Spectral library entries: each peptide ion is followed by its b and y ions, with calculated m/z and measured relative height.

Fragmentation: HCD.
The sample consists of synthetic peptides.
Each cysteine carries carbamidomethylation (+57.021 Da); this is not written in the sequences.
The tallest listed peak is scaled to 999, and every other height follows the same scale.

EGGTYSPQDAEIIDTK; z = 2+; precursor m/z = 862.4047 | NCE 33
(147.113 464) y1
(244.093 324) b3
(363.187 999) y3
(476.271 571) y4
(589.356 154) y5
(718.398 192) y6
(1129.573 75) y10

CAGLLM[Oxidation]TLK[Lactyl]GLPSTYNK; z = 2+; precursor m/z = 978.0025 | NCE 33
(147.113 366) y1
(261.156 312) y2
(424.219 253) y3
(709.352 999) y6
(879.457 295) y8

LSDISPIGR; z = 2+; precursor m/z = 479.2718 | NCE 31
(175.119 136) y1
(201.123 529) b2
(221.642 22) y4^2
(232.140 30) y2
(265.158 8) y5^2
(316.150 441) b3
(345.224 11) y3
(429.234 4) b4
(442.277 445) y4
(516.266 36) b5
(529.309 999) y5
(613.319 11) b6
(642.393 295) y6
(726.403 1) b7
(757.420 592) y7
(844.452 451) y8